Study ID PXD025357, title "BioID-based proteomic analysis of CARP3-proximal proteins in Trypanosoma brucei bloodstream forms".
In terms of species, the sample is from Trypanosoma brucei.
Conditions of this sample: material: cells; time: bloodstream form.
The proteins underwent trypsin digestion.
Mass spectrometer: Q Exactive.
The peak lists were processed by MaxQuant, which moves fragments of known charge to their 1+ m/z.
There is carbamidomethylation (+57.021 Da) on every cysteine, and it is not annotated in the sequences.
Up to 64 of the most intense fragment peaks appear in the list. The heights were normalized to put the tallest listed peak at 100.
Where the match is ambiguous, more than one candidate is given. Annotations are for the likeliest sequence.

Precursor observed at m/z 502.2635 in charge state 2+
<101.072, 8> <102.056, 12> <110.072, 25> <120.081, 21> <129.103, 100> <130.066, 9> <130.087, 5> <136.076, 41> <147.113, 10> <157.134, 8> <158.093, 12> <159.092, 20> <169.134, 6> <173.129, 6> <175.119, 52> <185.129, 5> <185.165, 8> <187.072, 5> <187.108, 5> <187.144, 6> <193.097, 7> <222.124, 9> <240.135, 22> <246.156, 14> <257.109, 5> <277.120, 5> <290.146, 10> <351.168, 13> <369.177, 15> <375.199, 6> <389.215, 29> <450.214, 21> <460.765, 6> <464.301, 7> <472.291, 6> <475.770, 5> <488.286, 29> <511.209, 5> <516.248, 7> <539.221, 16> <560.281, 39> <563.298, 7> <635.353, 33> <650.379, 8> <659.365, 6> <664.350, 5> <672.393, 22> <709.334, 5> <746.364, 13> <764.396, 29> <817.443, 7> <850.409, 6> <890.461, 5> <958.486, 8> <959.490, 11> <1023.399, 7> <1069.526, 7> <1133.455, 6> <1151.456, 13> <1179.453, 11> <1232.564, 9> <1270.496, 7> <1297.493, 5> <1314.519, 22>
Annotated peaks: 175.119 y1 +R, 290.146 y2 +D, 389.215 y3 +V, 488.286 y4 +V, 635.353 y5 +F, 764.396 y6 +E, 240.135 b2 +[Gln->pyro-Glu]-QK, 369.177 b3 +E, 516.248 b4 +F, 158.093 y1-NH3, 222.124 b2-H2O, 351.168 b3-H2O, 101.072 imm. Q, 102.056 imm. E, 120.081 imm. F
ID: [Gln->pyro-Glu]-QKEFVVDR 99%
PTMs: cyclisation to pyroglutamate on the N-terminus
Chemical formula: C45H70N12O14
Matched intensity: 34%
Bond coverage: 6 of 7
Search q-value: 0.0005
Protein match: Hydroxymethylglutaryl-CoA synthase (Tb08.11J15.640, Q57YL2)
Protein positions: 471-478
Organism: Trypanosoma brucei